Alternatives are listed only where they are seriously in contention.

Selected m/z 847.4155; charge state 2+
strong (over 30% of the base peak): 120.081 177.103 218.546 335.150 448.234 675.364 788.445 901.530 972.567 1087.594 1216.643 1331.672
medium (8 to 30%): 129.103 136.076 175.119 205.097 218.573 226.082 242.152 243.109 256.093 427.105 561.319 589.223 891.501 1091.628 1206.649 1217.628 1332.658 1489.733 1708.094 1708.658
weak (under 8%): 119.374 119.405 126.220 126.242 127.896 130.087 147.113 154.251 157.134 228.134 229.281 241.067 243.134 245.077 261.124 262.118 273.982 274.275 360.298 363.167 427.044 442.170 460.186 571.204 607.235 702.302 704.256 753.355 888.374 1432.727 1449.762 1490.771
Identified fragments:
| m/z | ion |
|---|---|
| 175.119 | y1 |
| 335.150 | y2 |
| 448.234 | y3 |
| 561.319 | y4 |
| 675.364 | y5 |
| 788.445 | y6 |
| 901.530 | y7 |
| 972.567 | y8 |
| 1087.594 | y9 |
| 1216.643 | y10 |
| 1331.672 | y11 |
| 1489.733 | y13 |
| 205.097 | b2 |
| 262.118 | b3 |
| 363.167 | b4 |
| 607.235 | b6 |
| 460.186 | b5-H2O |
| 589.223 | b6-H2O |
| 704.256 | b7-H2O |
| 888.374 | b9-H2O |
| 177.103 | a2 |
| 228.134 | internal IN |
| 245.077 | internal DE |
| 120.081 | immonium F |
Shortlist:
#1 GFGTDEDALINIIC(+57.02)R 99%
Modifications: carbamidomethylation on C14; Theoretical neutral mass: 1692.8141 Da; Precursor error: +1.4 ppm; Intensity explained: 63%; Bond coverage: 13 of 14; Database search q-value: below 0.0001; Protein match: Annexin B11 (AnxB11, Q9VXG4); Residues: 219-233; Neutral mass: 1692.816 Da; Order taken from the database: G1-F2

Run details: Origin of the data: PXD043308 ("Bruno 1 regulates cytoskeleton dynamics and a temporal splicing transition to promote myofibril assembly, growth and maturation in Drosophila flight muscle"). Sample species: Drosophila melanogaster. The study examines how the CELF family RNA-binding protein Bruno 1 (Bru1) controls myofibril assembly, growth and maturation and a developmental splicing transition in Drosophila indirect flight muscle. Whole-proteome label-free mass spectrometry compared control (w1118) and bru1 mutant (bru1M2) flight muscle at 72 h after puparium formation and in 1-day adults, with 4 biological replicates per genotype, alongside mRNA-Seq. The sample: material: flight muscle. Digestion of the proteins employed trypsin. Data were collected with HCD fragmentation on Q Exactive HF.